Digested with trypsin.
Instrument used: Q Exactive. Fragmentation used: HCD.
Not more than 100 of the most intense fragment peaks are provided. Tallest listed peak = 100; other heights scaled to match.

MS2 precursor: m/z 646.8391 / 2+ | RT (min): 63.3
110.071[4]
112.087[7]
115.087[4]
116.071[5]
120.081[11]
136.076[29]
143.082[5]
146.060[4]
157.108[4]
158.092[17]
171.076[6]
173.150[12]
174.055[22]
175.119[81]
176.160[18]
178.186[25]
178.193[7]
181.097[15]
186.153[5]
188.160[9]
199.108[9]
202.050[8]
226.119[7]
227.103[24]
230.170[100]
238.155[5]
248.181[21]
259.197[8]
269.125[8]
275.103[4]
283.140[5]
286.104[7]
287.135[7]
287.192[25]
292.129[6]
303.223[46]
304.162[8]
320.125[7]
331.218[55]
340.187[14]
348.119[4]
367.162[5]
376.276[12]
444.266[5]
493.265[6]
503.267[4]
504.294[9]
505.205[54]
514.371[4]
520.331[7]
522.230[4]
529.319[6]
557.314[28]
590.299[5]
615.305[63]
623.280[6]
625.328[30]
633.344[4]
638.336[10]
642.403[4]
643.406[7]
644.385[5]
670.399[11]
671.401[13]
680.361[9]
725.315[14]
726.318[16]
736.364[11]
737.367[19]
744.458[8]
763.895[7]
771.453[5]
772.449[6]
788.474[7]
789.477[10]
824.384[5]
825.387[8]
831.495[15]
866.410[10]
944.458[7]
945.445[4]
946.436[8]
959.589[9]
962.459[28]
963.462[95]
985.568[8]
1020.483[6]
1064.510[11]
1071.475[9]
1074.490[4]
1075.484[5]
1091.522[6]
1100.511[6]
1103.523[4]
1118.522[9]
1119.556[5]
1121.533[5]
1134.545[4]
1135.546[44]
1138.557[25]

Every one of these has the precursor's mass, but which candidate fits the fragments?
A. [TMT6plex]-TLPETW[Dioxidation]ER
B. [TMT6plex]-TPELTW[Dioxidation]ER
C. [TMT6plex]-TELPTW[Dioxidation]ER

(B)
Compare the matched b and y ions: 8 for A, 10 for B and 8 for C.

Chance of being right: 90%
Ion assignments:
  175.119 y1
  304.162 y2
  522.230 y3
  623.280 y4
  736.364 y5
  962.459 y7
  331.218 b1
  557.314 b3
  670.399 b4
  771.453 b5
  157.108 y1-H2O
  158.092 y1-NH3
  287.135 y2-NH3
  505.205 y3-NH3
  944.458 y7-H2O
  303.223 a1
  529.319 a3
  642.403 a4
  340.187 PEL internal
  112.087 imm(R-NH3)
  230.170 tag ion